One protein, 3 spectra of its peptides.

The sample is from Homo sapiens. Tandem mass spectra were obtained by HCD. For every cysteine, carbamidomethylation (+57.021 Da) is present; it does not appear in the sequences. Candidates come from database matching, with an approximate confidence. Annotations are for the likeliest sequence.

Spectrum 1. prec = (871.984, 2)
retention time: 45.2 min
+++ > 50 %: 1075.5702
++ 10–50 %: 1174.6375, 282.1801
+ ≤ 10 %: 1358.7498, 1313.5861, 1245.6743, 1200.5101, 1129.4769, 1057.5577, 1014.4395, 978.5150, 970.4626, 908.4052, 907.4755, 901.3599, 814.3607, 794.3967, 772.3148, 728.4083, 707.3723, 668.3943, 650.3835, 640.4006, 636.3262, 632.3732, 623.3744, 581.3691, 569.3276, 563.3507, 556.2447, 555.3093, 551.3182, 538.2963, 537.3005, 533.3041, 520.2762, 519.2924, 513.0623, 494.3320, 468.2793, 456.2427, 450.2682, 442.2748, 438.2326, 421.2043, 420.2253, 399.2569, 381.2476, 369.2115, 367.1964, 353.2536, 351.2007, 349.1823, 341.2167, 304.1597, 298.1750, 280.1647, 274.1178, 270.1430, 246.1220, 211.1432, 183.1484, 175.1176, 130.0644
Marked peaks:
- 175.12: y1 +R
- 349.18: y3 +SS
- 636.33: y6 +SSL
- 707.37: y7 +A
- 794.40: y8 +S
- 907.48: y9 +L
- 978.52: y10 +A
- 1075.57: y11 +P
- 538.30: y11++
- 1174.64: y12 +V
- 1245.67: y13 +A
- 1358.75: y14 +L
- 728.41: y15++ +P
- 569.33: b6
- 668.39: b7 +V
- 1057.56: y11-H2O
- 270.14: b3-H2O
- 367.20: b4-H2O
- 551.32: b6-H2O
- 650.38: b7-H2O
- 640.40: a7
- 183.15: int(PL-CO)
- 211.14: int(PL)
- 280.16: int(SPL-H2O)
- 282.18: int(PLA)
- 298.18: int(SPL)
- 369.21: int(SPLA)
- 381.25: int(PLAV)
Matches: {"LSSPLAVPALSASSLSSR": "99%"}

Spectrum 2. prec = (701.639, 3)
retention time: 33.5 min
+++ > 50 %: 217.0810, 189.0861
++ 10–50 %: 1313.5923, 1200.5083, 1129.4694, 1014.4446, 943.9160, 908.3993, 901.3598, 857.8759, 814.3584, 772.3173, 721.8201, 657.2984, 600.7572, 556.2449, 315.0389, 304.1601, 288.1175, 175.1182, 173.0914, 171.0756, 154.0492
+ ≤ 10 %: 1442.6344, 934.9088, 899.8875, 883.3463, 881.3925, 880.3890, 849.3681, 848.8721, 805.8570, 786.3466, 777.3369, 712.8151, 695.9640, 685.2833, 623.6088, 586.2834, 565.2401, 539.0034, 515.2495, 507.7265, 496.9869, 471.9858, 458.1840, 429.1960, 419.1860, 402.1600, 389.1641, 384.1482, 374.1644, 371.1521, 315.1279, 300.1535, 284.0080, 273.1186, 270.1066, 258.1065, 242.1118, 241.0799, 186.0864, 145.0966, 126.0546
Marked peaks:
- 175.12: y1 +R
- 304.16: y2 +E
- 419.19: y3 +D
- 556.24: y4 +H
- 685.28: y5 +E
- 772.32: y6 +S
- 901.36: y7 +E
- 1014.44: y8 +L
- 507.73: y8++
- 1129.47: y9 +D
- 565.24: y9++
- 1200.51: y10 +A
- 600.76: y10++
- 1313.59: y11 +L
- 657.30: y11++
- 1442.63: y12 +E
- 721.82: y12++
- 814.36: y14++ +GQ
- 857.88: y15++ +S
- 908.40: y16++ +T
- 943.92: y17++ +A
- 217.08: b2 +SE
- 288.12: b3 +A
- 389.16: b4 +T
- 402.16: y3-NH3
- 883.35: y7-H2O
- 712.82: y12-H2O++
- 777.34: y13-NH3++
- 848.87: y15-H2O++
- 849.37: y15-NH3++
- 899.89: y16-NH3++
- 934.91: y17-H2O++
- 270.11: b3-H2O
- 371.15: b4-H2O
- 458.18: b5-H2O
- 189.09: a2
- 695.96: p-NH3+++
- 145.10: int(AT-CO)
- 173.09: int(AT)
- 186.09: int(GQ)
- 258.11: int(QE)
- 273.12: int(SGQ)
- 300.15: int(LAD)
- 315.13: int(GQE)
- 374.16: int(TSGQ)
- 429.20: int(ELAD)
Matches: {"SEATSGQELADLESEHDER": "99%"}

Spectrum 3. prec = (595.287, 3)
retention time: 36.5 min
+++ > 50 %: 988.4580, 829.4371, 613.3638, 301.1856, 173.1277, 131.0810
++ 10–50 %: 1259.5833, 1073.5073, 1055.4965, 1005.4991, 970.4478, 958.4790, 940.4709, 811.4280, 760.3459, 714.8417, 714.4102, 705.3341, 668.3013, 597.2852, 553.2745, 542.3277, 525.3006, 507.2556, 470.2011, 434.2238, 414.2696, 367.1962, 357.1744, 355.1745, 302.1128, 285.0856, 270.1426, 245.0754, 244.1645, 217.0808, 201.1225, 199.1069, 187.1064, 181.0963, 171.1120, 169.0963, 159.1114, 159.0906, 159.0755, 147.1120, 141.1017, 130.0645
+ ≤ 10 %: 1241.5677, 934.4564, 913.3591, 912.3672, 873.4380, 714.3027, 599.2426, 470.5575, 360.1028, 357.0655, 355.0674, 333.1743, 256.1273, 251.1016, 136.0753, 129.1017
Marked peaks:
- 147.11: y1 +K
- 244.16: y2 +P
- 301.19: y3 +G
- 414.27: y4 +I
- 542.33: y5 +Q
- 613.36: y6 +A
- 714.41: y7 +T
- 829.44: y8 +D
- 958.48: y9 +E
- 1073.51: y10 +D
- 1259.58: y11 +W
- 159.08: b2 +SA
- 256.13: b3 +P
- 357.17: b4 +T
- 129.10: y1-H2O
- 525.30: y5-NH3
- 811.43: y8-H2O
- 940.47: y9-H2O
- 1055.50: y10-H2O
- 1241.57: y11-H2O
- 705.33: y13-H2O++
- 507.26: b6-H2O
- 131.08: a2
- 141.10: int(AP-CO)
- 169.10: int(AP)
- 171.11: int(IG)
- 181.10: int(PT-H2O)
- 199.11: int(PT)
- 217.08: int(DT)
- 245.08: int(DE)
- 270.14: int(APT)
- 302.11: int(WD)
- 355.17: int(PAW)
- 360.10: int(DED)
- 367.20: int(APTP)
- 470.20: int(PAWD)
- 553.27: int(PTPAW)
- 599.24: int(PAWDE)
- 668.30: int(PTPAWD)
- 159.09: imm W
Matches: {"SAPTPAWDEDTAQIGPK": "99%"}

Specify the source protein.
Zinc finger protein 692 (ZNF692, Q9BU19).

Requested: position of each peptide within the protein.
SEATSGQELADLESEHDER (149-167), LSSPLAVPALSASSLSSR (249-266), SAPTPAWDEDTAQIGPK (301-317).

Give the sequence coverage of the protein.
The peptides include 54 of the 519 residues of the protein (10%).